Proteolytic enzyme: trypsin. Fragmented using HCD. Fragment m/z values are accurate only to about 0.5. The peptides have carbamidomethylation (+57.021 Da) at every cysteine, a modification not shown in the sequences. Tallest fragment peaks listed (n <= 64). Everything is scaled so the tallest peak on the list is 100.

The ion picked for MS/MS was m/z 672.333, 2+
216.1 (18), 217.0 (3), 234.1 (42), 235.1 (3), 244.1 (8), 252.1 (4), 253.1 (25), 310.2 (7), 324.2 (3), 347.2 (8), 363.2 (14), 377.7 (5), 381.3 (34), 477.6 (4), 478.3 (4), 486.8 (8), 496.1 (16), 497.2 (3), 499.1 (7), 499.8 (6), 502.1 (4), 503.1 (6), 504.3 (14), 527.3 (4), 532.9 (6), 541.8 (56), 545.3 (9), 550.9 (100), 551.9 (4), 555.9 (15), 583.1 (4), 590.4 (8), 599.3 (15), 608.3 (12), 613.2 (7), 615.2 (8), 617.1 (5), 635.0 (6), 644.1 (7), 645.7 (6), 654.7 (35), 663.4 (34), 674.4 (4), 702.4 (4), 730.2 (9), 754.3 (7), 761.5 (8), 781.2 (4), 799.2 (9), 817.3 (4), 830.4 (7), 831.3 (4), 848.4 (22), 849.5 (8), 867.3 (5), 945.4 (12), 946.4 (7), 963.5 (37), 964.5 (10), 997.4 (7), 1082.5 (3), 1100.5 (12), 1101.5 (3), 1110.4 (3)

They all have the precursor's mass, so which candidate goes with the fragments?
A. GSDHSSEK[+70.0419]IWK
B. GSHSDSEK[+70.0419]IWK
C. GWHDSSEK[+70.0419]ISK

C fits best. Matched b and y ions: 2 for A, 2 for B and 20 for C.

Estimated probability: 0.90
Peaks accounted for: {"216.1": "a(2) or y(2)-H2O", "234.1": "y(2)", "244.1": "b(2)", "347.2": "y(3)", "363.2": "b(3)-H2O", "381.3": "y(6)++", "478.3": "b(4)-H2O", "496.1": "b(4)", "497.2": "b(4) isotope", "527.3": "y(4)-H2O", "541.8": "y(9)-H2O++", "545.3": "y(4)", "550.9": "y(9)++", "555.9": "b(9)++", "583.1": "b(5)", "599.3": "b(10)++", "663.4": "precursor-H2O++", "674.4": "y(5)", "761.5": "y(6)", "781.2": "b(7)-H2O", "799.2": "b(7)", "830.4": "y(7)-H2O", "848.4": "y(7)", "849.5": "y(7) isotope", "945.4": "y(8)-H2O", "963.5": "y(8)", "964.5": "y(8) isotope", "997.4": "b(8)", "1100.5": "y(9)", "1101.5": "y(9) isotope", "1110.4": "b(9)"}